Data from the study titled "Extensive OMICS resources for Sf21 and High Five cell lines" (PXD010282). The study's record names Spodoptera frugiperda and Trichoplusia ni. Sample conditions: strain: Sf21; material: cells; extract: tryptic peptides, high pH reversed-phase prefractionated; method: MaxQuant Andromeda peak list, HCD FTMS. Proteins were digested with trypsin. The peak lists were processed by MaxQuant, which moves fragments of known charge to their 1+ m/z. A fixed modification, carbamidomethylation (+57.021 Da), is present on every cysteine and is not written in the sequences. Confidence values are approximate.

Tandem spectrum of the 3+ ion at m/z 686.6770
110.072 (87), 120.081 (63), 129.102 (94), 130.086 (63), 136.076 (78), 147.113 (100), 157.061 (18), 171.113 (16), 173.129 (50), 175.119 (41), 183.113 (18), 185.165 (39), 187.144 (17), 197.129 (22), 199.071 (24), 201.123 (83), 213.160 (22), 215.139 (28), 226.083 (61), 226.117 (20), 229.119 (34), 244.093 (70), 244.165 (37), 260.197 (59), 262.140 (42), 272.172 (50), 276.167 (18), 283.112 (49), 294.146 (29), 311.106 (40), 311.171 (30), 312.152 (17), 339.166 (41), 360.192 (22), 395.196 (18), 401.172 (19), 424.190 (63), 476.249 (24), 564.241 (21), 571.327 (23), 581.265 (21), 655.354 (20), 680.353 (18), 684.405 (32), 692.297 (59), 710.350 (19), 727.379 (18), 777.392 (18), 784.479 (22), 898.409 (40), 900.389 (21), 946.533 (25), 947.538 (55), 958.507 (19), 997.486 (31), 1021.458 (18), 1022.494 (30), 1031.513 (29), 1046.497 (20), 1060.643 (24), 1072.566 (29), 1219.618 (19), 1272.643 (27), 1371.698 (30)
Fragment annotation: 110.072 H immonium | 129.102 y1-18 | 130.086 y1-17 | 147.113 y1 | 187.144 y3^2 | 226.083 b2-18 | 244.093 b2 | 260.197 y2 | 339.166 b3-18 | 777.392 y13-17^2 | 958.507 y8-64 | 1022.494 y8 | 1272.643 y10
Suggested sequence: ENLMGLQHIMNM(ox)QEILK (low, 50%) or ENLMGLQHIM(ox)NMQEILK (low, 40%)
The site of the modification is ambiguous.
Measured neutral mass: 2057.009 Da